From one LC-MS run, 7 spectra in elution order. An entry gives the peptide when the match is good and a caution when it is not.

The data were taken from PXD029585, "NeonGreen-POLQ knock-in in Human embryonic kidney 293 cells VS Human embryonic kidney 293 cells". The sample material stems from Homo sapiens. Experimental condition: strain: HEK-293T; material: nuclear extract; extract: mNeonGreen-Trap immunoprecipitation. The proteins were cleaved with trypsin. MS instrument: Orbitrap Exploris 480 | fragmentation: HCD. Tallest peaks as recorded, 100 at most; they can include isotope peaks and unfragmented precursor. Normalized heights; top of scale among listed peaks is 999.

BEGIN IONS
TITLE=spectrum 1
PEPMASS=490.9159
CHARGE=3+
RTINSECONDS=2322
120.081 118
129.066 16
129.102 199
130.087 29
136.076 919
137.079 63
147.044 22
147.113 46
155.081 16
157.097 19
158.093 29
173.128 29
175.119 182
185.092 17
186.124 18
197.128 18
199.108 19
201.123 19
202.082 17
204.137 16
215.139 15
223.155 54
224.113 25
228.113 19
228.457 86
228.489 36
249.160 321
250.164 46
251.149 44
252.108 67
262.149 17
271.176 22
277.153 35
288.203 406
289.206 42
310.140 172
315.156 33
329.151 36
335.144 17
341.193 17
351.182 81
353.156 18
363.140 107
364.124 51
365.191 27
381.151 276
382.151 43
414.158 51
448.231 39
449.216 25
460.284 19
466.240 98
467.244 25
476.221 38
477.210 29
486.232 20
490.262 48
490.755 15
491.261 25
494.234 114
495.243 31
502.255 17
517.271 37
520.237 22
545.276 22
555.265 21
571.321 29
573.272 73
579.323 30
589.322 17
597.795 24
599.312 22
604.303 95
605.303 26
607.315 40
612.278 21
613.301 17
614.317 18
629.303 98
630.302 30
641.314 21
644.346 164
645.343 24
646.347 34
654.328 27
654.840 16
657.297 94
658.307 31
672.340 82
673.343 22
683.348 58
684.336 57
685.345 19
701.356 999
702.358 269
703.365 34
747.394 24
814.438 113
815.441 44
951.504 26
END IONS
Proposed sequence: YIENHIPSNDLR
Certainty: high, 99%
Other possibilities: n/a
Explained intensity: 70%
Protein match: Structural maintenance of chromosomes protein 5 (SMC5, Q8IY18)
Location: 499-510
Explained peaks: 136.08 (imm(Y)); 137.08 (imm(Y) iso1); 157.10 (int(PS-CO)); 158.09 (y1-NH3); 175.12 (y1); 185.09 (int(PS)); 202.08 (int(SN)); 223.16 (int(HI-CO)); 224.11 (int(NH-CO)); 249.16 (a2); 250.16 (a2 iso1); 251.15 (int(HI)); 252.11 (int(NH)); 271.18 (y2-NH3); 277.15 (b2); 288.20 (y2); 289.21 (y2 iso1); 329.15 (b5(2+)); 351.18 (y6(2+)); 363.14 (int(ENH-H2O)); 365.19 (int(NHI)); 381.15 (int(ENH)); 382.15 (int(ENH) iso1); 414.16 (int(PSND)); 494.23 (int(IENH)); 517.27 (y4); 520.24 (b4); 597.80 (y10(2+)); 604.30 (y5); 605.30 (y5 iso1); 629.30 (a5); 630.30 (a5 iso1); 657.30 (b5); 683.35 (y6-H2O); 684.34 (y6-NH3); 685.35 (y6-NH3 iso1); 701.36 (y6); 702.36 (y6 iso1); 703.37 (y6 iso2); 814.44 (y7); 815.44 (y7 iso1); 951.50 (y8)

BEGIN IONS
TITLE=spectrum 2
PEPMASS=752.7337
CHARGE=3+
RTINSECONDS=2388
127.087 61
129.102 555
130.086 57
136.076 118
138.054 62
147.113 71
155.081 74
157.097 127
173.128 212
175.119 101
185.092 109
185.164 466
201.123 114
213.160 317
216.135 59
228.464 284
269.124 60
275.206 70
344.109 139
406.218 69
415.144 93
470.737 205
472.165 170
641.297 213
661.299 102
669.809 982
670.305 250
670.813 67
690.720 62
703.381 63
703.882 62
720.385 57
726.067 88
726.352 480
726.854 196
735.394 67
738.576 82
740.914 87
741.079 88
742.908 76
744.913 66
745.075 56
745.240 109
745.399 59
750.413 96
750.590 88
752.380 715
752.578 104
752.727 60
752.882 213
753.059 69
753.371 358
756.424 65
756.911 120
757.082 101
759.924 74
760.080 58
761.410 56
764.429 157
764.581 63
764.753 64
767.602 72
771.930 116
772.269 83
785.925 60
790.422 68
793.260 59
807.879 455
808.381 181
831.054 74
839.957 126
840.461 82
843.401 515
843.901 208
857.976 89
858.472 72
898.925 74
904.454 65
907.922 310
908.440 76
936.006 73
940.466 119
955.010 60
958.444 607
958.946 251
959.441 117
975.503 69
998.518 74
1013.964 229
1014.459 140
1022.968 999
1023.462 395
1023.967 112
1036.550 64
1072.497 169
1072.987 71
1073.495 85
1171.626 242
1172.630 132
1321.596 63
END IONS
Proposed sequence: SPSNGVGSLASKPVDVASDNVKK
Certainty: fairly high, 90%
Other possibilities: n/a
Explained intensity: 12%
Protein match: Trimeric intracellular cation channel type B (TMEM38B, Q9NVV0)
Location: 262-284
Explained peaks: 129.10 (y1-H2O); 130.09 (y1-NH3); 147.11 (y1); 157.10 (a2); 185.09 (b2); 275.21 (y2); 720.39 (y14-H2O(2+)); 752.73 (precursor(3+)); 753.06 (precursor(3+) iso1); 761.41 (y7); 857.98 (y17(2+)); 858.47 (y17(2+) iso1); 936.01 (y19(2+)); 975.50 (y9); 1036.55 (y21(2+)); 1171.63 (y11); 1172.63 (y11 iso1)

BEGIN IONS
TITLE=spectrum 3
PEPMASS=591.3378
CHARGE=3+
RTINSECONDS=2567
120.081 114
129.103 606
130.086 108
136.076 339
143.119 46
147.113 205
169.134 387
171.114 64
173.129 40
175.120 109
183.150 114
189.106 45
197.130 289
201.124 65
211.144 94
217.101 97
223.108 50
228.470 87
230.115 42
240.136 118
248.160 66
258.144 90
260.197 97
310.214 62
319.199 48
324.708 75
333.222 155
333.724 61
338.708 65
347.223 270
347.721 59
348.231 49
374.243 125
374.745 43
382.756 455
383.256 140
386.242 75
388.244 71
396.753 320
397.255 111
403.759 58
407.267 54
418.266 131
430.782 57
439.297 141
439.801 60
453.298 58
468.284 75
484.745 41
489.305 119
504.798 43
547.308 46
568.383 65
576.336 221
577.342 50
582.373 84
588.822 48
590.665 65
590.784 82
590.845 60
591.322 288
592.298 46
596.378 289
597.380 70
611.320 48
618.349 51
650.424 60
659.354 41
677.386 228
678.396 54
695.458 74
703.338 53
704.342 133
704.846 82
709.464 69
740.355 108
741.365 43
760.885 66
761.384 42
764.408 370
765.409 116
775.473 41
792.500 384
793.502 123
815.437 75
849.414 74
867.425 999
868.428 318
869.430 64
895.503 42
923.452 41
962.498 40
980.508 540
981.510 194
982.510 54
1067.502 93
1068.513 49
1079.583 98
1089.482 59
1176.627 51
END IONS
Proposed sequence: KEKPLPVICSTSAASLK
Certainty: high, 99%
Other possibilities: n/a
Explained intensity: 65%
Protein match: Sex comb on midleg-like protein 2 (SCML2, Q9UQR0)
Location: 316-332
Explained peaks: 129.10 (y1-H2O); 130.09 (y1-NH3); 147.11 (y1); 169.13 (int(PV-CO)); 183.15 (int(PL-CO)); 189.11 (int(IC-CO)); 197.13 (int(PV)); 201.12 (y4-NH3(2+)); 211.14 (int(PL)); 217.10 (int(IC)); 230.12 (int(SAA)); 240.14 (b2-H2O); 258.14 (b2); 260.20 (y2); 310.21 (int(LPV)); 338.71 (b6-NH3(2+)); 347.22 (y3); 386.24 (b3); 388.24 (b7-NH3(2+)); 396.75 (b7(2+)); 397.26 (b7(2+) iso1); 407.27 (int(PLPV)); 418.27 (y4); 453.30 (b8(2+)); 468.28 (int(EKPL)); 489.31 (y5); 504.80 (b9(2+)); 568.38 (a5); 576.34 (y6); 577.34 (y6 iso1); 588.82 (y12(2+)); 596.38 (b5); 597.38 (b5 iso1); 677.39 (y7); 764.41 (y8); 765.41 (y8 iso1); 775.47 (b7-NH3); 792.50 (b7); 793.50 (b7 iso1); 849.41 (y9-H2O); 867.43 (y9); 868.43 (y9 iso1); 869.43 (y9 iso2); 962.50 (y10-H2O); 980.51 (y10); 981.51 (y10 iso1); 982.51 (y10 iso2); 1079.58 (y11); 1176.63 (y12)

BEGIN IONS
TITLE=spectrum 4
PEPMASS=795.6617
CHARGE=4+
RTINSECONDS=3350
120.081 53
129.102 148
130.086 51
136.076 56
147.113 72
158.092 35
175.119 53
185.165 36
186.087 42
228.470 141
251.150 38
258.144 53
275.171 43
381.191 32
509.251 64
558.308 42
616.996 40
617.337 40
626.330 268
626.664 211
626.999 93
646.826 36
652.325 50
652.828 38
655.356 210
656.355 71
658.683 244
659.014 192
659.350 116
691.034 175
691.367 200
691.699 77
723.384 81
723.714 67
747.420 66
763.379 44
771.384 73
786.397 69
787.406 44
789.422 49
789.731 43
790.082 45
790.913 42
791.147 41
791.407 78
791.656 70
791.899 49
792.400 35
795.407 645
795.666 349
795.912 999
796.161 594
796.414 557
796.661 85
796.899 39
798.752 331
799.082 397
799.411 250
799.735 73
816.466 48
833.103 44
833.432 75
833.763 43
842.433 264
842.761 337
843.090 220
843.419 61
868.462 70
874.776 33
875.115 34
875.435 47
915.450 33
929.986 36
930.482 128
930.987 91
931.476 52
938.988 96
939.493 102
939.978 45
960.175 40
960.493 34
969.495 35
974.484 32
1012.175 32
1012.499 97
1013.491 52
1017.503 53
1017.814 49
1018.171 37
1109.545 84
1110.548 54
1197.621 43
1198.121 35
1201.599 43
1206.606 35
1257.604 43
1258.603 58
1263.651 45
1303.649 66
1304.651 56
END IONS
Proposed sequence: VLMGRVPDRGGRPNEIEPPPPEMPPWQK
Certainty: fairly high, 90%
Other possibilities: n/a
Explained intensity: 76%
Explained peaks: 129.10 (y1-H2O); 130.09 (y1-NH3); 147.11 (y1); 185.17 (a2); 258.14 (y2-NH3); 275.17 (y2); 381.19 (int(PPW)); 509.25 (int(PPWQ)); 558.31 (y4); 626.33 (b17(3+)); 626.66 (b17(3+) iso1); 627.00 (b17(3+) iso2); 652.33 (y11(2+)); 652.83 (y11(2+) iso1); 655.36 (y5); 656.36 (y5 iso1); 658.68 (b18(3+)); 659.01 (b18(3+) iso1); 659.35 (b18(3+) iso2); 691.03 (b19(3+)); 691.37 (b19(3+) iso1); 691.70 (b19(3+) iso2); 723.38 (b20(3+)); 723.71 (b20(3+) iso1); 771.38 (y20(3+)); 786.40 (y6); 787.41 (y6 iso1); 791.15 (precursor-H2O(4+)); 791.41 (precursor-NH3(4+)); 791.66 (precursor-NH3(4+) iso1); 795.67 (precursor(4+)); 795.91 (precursor(4+) iso1); 796.16 (precursor(4+) iso2); 796.41 (precursor(4+) iso3); 798.75 (b22(3+)); 799.08 (b22(3+) iso1); 799.41 (b22(3+) iso2); 842.43 (b23(3+)); 842.76 (b23(3+) iso1); 843.09 (b23(3+) iso2); 843.42 (b23(3+) iso3); 868.46 (b8); 874.78 (b24(3+)); 875.12 (b24(3+) iso1); 915.45 (y7); 929.99 (b17-H2O(2+)); 930.48 (b17-NH3(2+)); 930.99 (b17-NH3(2+) iso1); 938.99 (b17(2+)); 939.49 (b17(2+) iso1); 1012.50 (y8); 1109.55 (y9); 1110.55 (y9 iso1); 1197.62 (b22(2+)); 1198.12 (b22(2+) iso1); 1206.61 (y10); 1303.65 (y11); 1304.65 (y11 iso1)

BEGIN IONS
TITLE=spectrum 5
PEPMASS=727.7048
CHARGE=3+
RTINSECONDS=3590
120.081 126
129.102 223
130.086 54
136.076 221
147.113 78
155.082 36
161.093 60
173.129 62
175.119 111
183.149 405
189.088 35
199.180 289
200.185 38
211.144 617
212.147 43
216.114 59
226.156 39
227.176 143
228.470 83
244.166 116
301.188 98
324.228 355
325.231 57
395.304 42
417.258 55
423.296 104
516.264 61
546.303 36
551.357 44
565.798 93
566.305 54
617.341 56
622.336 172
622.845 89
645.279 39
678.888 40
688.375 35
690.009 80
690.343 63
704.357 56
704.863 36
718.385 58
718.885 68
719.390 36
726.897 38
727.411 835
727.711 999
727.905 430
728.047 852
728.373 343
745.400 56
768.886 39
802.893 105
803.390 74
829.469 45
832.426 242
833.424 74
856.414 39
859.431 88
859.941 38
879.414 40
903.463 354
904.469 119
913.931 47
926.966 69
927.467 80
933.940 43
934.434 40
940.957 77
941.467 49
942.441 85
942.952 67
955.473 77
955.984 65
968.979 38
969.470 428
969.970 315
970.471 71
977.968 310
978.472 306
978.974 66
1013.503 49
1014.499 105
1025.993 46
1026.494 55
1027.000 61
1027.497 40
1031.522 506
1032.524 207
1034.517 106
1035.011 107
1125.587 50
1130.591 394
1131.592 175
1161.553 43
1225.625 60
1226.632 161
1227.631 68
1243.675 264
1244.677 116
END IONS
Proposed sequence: LLAAFEEREREMELYGPK
Certainty: high, 99%
Other possibilities: n/a
Explained intensity: 42%
Protein match: Chromobox protein homolog 8 (CBX8, Q9HC52)
Location: 53-70
Explained peaks: 120.08 (imm(F)); 129.10 (y1-H2O); 130.09 (y1-NH3); 136.08 (imm(Y)); 147.11 (y1); 199.18 (a2); 200.19 (a2 iso1); 226.16 (y2-H2O); 227.18 (b2); 244.17 (y2); 301.19 (y3); 688.38 (y6-H2O); 690.01 (y17(3+)); 690.34 (y17(3+) iso1); 704.36 (y11(2+)); 704.86 (y11(2+) iso1); 727.71 (precursor(3+)); 728.05 (precursor(3+) iso1); 768.89 (y12(2+)); 802.89 (b13(2+)); 803.39 (b13(2+) iso1); 859.43 (b14(2+)); 859.94 (b14(2+) iso1); 933.94 (y15-NH3(2+)); 934.43 (y15-NH3(2+) iso1); 940.96 (b15(2+)); 942.44 (y15(2+)); 968.98 (y16-H2O(2+)); 969.47 (b16(2+)); 969.97 (b16(2+) iso1); 970.47 (b16(2+) iso2); 977.97 (y16(2+)); 978.47 (y16(2+) iso1); 978.97 (y16(2+) iso2); 1025.99 (y17-NH3(2+)); 1026.49 (y17-NH3(2+) iso1); 1027.00 (y17-NH3(2+) iso2); 1027.50 (y17-NH3(2+) iso3); 1034.52 (y17(2+)); 1035.01 (y17(2+) iso1)

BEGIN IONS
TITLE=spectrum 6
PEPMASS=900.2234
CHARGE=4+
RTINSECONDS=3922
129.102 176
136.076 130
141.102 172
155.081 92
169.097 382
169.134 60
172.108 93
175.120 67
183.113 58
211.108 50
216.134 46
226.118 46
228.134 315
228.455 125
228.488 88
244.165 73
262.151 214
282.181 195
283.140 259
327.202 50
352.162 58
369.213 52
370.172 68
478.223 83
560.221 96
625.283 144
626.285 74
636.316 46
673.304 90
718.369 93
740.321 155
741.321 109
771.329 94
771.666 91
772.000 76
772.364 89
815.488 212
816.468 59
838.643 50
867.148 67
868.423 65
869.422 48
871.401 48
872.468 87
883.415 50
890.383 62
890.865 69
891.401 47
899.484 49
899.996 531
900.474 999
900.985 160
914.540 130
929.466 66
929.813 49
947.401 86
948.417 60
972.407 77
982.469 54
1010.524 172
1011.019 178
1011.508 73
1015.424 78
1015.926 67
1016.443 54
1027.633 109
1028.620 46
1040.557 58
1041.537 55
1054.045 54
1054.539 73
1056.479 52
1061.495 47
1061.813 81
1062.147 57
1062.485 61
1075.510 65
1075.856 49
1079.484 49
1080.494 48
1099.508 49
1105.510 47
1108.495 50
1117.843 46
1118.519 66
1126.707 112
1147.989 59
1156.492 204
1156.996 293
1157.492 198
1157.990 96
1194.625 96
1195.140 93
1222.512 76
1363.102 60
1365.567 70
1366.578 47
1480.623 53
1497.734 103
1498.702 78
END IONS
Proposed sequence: TAPVASTPSSTPIPALSPPTKVPEPNENVGDAVQTK
Certainty: low, 60%
Other possibilities: n/a
Explained peaks: 129.10 (y1-H2O); 155.08 (b2-H2O); 369.21 (b4); 636.32 (y12(2+)); 718.37 (y7); 1010.52 (y19(2+)); 1011.02 (y19(2+) iso1); 1054.05 (y20(2+)); 1054.54 (y20(2+) iso1); 1194.63 (y23(2+)); 1497.73 (y14)
Probably co-isolated: LNVCVSKQPAIMPGQSYGLEDGSCSYKDFSESR (4+), giving 175.12 (y1); 228.13 (b2); 262.15 (y2); 327.20 (b3); 478.22 (y4); 740.32 (y6); 868.42 (y7); 872.47 (b8); 1040.56 (b10); 1118.52 (y9); 1365.57 (y12)

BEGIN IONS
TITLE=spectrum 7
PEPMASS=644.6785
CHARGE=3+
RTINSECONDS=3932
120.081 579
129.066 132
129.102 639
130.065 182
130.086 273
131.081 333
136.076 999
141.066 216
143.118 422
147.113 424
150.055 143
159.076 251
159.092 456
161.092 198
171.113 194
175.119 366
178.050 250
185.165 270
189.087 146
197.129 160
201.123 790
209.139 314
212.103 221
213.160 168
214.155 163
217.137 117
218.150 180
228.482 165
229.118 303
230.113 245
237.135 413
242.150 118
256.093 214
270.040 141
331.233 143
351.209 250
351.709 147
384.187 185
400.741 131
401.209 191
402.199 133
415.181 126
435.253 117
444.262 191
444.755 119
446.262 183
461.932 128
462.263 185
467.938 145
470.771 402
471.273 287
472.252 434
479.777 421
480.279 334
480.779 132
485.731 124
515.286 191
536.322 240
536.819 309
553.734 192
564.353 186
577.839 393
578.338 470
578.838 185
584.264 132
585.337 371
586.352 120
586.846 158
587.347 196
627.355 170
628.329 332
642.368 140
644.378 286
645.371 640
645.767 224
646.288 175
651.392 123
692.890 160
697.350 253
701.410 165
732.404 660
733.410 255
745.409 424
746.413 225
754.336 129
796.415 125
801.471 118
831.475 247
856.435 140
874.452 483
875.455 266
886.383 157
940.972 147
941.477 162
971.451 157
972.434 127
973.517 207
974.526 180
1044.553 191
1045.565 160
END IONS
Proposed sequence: QLYPKENDLVFLAPER
Certainty: fairly high, 90%
Other possibilities: n/a
Explained intensity: 20%
Protein match: Probable helicase senataxin (SETX, Q7Z333)
Location: 1802-1817
Explained peaks: 120.08 (imm(F)); 136.08 (imm(Y)); 175.12 (y1); 214.16 (a2); 242.15 (b2); 384.19 (y3-NH3); 472.25 (y4); 485.73 (b8-H2O(2+)); 584.26 (int(PKEND)); 585.34 (y5); 697.35 (int(PKENDL)); 732.40 (y6); 733.41 (y6 iso1); 831.48 (y7); 971.45 (b8-NH3)
Probably co-isolated: HVITLHVSALTQTQAVEGEIDLAK (4+), giving 147.11 (y1); 218.15 (y2); 237.14 (b2); 331.23 (y3); 446.26 (y4); 564.35 (b5); 701.41 (b6); 745.41 (y7); 874.45 (y8); 973.52 (y9); 1044.55 (y10)